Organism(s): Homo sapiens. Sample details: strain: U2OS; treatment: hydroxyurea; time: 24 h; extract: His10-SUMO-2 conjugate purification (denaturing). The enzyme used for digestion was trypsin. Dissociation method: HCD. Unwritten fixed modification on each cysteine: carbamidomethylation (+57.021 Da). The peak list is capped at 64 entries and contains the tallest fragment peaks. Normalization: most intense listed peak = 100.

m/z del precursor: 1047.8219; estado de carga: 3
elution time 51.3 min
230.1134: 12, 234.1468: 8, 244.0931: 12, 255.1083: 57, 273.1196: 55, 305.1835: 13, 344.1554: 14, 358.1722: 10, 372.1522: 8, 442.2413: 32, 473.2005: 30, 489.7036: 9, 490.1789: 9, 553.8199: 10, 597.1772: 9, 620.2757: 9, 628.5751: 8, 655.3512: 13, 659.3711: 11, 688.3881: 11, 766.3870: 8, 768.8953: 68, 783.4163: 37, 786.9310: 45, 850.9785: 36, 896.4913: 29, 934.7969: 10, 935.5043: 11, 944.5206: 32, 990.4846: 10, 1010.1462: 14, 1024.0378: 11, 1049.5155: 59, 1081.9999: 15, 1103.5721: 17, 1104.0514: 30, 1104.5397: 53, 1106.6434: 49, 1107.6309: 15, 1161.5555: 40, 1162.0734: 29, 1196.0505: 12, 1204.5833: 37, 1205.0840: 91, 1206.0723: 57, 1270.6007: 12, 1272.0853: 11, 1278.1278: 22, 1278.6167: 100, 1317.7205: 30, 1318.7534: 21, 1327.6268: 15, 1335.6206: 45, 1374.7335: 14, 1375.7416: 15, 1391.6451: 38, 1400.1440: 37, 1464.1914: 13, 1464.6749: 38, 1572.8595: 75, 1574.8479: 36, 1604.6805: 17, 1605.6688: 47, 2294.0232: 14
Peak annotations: 230.1134 internal TGA, 234.1468 y2, 255.1083 b3-18, 273.1196 b3, 305.1835 y3, 344.1554 b4, 358.1722 internal TGAQ, 372.1522 internal GAQD, 442.2413 y4, 553.8199 y10^2, 655.3512 y6, 659.3711 y13^2, 766.3870 y7-17, 783.4163 y7, 786.9310 y16^2, 850.9785 y17^2, 896.4913 y8, 1106.6434 y10, 1196.0505 y23-17^2, 1204.5833 y23^2, 1205.0840 y23^2+i, 1278.1278 y24^2, 1317.7205 y13, 1335.6206 y25^2, 1374.7335 y14, 1375.7416 y14+i, 1572.8595 y16
Putative peptide: [Carbamyl]-ATGAQDFSDCCGQKPTGPGGPLIQNVHASK (very high, 99%)
Mods: carbamylation on the N-terminus; Monoisotopic mass: 3140.4404 Da; Mass error: +1.1 ppm; Cleavages seen: 16 of 29; Protein: General transcription factor II-I repeat domain-containing protein 1 (GTF2IRD1, Q9UHL9); Species: Homo sapiens; Precursor neutral mass: 3140.444 Da; Order taken from the database: A1-G3, S8-Q13, P15-T16, P18-G20, P21-L22, N25-V26, S29-K30